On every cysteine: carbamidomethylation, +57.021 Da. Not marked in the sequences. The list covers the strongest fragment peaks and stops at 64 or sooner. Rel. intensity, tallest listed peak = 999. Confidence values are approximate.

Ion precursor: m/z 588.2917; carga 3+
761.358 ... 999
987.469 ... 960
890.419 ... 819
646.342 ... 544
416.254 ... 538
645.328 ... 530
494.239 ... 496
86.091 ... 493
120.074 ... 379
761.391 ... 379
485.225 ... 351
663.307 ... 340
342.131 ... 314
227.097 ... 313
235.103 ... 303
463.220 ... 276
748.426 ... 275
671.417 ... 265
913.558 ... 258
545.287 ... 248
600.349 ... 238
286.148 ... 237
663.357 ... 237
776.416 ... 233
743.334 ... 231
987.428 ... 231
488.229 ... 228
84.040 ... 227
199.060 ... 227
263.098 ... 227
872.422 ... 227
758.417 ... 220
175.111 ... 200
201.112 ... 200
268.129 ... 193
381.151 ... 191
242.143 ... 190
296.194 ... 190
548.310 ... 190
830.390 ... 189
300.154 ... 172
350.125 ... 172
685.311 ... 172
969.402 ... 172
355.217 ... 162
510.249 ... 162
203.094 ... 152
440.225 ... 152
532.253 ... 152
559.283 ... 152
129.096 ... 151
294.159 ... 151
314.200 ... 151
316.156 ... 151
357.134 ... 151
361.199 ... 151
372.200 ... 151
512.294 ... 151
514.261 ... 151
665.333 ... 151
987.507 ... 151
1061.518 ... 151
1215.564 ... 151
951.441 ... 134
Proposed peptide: LSLFSDLPEDTELQR
Confidence: 90%
Formula: C77H123N19O28
Explained intensity: 38%
Bonds covered: 6 of 14
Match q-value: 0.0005
Measured neutral mass: 1761.853 Da
Order not shown by the fragments: L1-S5, D6-L7, T11-E12, L13-R15
Peaks accounted for:
m/z 286.15: y(2)-NH3
m/z 296.19: b(3)-H2O
m/z 342.13: internal-PED
m/z 416.25: y(3)
m/z 463.22: internal-LFSD
m/z 494.24: y(8)++
m/z 548.31: b(5)
m/z 645.33: b(6)-H2O
m/z 646.34: y(5)
m/z 748.43: a(7)
m/z 758.42: b(7)-H2O
m/z 761.39: y(6)
m/z 776.42: b(7)
m/z 872.42: y(7)-H2O
m/z 890.42: y(7)
m/z 987.47: y(8)
m/z 1215.56: y(10)

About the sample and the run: Species: Homo sapiens. Recorded for this sample: strain: induced pluripotent stem cell line 606A1, passage 46; material: cell lysate. Proteins were digested with trypsin. Measurements were performed with TripleTOF 5600 as the instrument.